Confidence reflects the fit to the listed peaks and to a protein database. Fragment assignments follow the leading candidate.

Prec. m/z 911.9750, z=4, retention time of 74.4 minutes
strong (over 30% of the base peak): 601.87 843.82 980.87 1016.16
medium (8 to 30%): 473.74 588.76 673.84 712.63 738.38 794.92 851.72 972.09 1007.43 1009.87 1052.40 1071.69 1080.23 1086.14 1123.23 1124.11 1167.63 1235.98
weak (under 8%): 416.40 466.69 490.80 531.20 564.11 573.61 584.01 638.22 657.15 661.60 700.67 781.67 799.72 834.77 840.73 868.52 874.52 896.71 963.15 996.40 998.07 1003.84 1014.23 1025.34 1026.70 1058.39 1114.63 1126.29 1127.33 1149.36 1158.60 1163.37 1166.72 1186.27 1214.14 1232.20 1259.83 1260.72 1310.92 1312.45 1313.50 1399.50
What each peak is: 466.69 (y4^2+); 473.74 (y2 or b3); 531.20 (y5^2+); 588.76 (y6^2+); 638.22 (y7^2+); 673.84 (y8^2+); 738.38 (y9^2+); 794.92 (y10^2+); 843.82 (b15^2+); 851.72 (y11^2+); 896.71 (b7); 980.87 (y13^2+); 1007.43 (y14-H2O^2+); 1080.23 (y15^2+); 1086.14 (b19^2+); 1235.98 (b22^2+); 1310.92 (y20^2+)
Peptide candidates:
* [TMT6plex]-ATAQPPTETGESSQAEENIEAVDETK[TMT6plex]PK[TMT6plex] - secure, 99%
Modified residues: a TMT 6/10/11-plex tag on the N-terminus, a TMT 6/10/11-plex tag on K26 and a TMT 6/10/11-plex tag on K28; Elemental formula: C146[13C]12H257N36[15N]3O58; Share of listed intensity explained: 38%; Cleavages seen: 12 of 27; Protein: Neuromodulin (GAP43, P17677); Protein positions: 191-218; Organism: Homo sapiens; Precursor neutral mass: 3643.871 Da

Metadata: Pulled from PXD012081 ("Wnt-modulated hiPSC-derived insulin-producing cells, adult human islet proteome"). Sample origin: Homo sapiens. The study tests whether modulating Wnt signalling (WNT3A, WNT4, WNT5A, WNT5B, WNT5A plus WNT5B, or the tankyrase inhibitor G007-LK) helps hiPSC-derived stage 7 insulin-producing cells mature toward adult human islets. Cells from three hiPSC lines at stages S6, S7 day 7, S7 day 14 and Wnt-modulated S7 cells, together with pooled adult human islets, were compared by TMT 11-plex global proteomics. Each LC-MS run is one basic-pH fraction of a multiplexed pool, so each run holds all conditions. Proteins were proteolysed with trypsin. Acquisition details: instrument Orbitrap Fusion, fragmentation CID. Expect fragment mass errors of up to 0.5 m/z.